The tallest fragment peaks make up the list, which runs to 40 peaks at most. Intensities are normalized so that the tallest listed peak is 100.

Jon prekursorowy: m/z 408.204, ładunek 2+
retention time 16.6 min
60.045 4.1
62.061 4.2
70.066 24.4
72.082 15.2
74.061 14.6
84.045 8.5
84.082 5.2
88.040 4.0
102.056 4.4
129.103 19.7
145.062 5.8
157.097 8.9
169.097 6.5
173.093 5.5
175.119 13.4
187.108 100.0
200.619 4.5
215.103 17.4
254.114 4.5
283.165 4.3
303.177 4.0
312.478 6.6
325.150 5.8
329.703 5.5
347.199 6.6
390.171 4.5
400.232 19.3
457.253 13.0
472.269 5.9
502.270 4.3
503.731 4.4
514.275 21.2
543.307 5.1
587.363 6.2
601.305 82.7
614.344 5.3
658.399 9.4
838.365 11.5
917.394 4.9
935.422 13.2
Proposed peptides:
* DVSGGGPAR [99%]
Mods: none
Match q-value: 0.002
Taxon: Homo sapiens
Neutral mass: 814.393 Da
Order not shown by the fragments: D1-V2, G6-A8
Ion assignments: 175.119 y1; 400.232 y4; 200.619 y4++; 457.253 y5; 514.275 y6; 601.305 y7; 215.103 b2; 88.040 a1; 187.108 a2; 145.062 internal SG; 169.097 internal PA; 60.045 imm. S; 70.066 imm. P; 72.082 imm. V

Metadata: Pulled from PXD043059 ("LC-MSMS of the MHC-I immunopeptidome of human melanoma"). Species: Homo sapiens. Experimental condition: extract: MHC class I immunoprecipitated peptides. No protease was added before measurement. Data acquired on orbitrap.